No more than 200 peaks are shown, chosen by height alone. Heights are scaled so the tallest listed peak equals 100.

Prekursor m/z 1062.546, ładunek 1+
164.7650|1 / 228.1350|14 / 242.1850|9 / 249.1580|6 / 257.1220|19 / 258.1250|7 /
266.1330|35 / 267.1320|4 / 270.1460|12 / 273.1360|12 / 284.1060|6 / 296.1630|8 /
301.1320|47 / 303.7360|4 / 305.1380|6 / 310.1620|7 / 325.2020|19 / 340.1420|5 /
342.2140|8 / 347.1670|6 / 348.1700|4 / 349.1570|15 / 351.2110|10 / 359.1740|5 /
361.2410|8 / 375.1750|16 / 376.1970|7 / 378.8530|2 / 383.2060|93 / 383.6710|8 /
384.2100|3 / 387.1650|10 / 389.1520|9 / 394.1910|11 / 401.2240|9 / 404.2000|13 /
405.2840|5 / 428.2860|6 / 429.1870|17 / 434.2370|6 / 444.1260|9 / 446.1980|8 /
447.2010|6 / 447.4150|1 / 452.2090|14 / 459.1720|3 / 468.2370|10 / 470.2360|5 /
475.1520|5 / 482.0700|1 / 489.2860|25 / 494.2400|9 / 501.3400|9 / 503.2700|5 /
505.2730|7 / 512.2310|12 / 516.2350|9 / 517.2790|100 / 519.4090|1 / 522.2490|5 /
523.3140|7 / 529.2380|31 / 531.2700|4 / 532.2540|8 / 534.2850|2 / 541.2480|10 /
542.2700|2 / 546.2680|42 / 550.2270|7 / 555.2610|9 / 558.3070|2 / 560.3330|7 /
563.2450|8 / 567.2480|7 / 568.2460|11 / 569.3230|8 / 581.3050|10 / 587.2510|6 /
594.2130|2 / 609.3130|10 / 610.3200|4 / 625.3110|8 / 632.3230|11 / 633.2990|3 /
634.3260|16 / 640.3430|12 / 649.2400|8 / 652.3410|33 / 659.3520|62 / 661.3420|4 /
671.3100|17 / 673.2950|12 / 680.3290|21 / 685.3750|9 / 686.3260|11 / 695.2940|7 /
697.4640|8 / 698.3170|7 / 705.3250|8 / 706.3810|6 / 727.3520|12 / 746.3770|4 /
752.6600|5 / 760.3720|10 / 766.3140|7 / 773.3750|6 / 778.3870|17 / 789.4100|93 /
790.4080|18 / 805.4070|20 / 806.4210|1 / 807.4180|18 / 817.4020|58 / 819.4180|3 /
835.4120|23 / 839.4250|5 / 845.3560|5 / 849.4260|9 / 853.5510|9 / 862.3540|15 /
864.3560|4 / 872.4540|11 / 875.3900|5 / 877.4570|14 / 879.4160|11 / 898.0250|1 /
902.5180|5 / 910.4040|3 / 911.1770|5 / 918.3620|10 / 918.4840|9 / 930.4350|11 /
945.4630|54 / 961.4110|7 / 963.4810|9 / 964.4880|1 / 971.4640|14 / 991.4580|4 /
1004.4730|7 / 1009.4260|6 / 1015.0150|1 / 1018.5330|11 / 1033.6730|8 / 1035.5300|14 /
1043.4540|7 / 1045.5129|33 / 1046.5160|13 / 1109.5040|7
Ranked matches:
1) GQAFLYHQV (confidence 0.99)
Mods: none | Share of listed intensity explained: 40% | Backbone bonds with an ion: 7 of 8 | Source protein: tRNA pseudouridine(38/39) synthase (PUS3, Q9BZE2) | Position in protein: 271-279 | Observed mass: 1061.539 Da | Stretches of unproven order: G1-Q2
Ion assignments:
y2-H2O 228.1350
b3 257.1220
b3 M+1 258.1250
internal-QAF 347.1670
a4 376.1970
y3 383.2060
y3 M+1 384.2100
b4-NH3 387.1650
b4 404.2000
internal-YHQ 429.1870
a5 489.2860
b5 517.2790
y4-NH3 529.2380
internal-LYHQ 542.2700
y4 546.2680
y5 659.3520
a7 789.4100
a7 M+1 790.4080
y6 806.4210
b7 817.4020
y7 877.4570
b8 945.4630
precursor-NH3 1045.5129
precursor-NH3 M+1 1046.5160

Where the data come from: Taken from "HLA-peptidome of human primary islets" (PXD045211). The sample material stems from Homo sapiens. Protease digestion: not performed. Mass spectrometer: timsTOF SCP.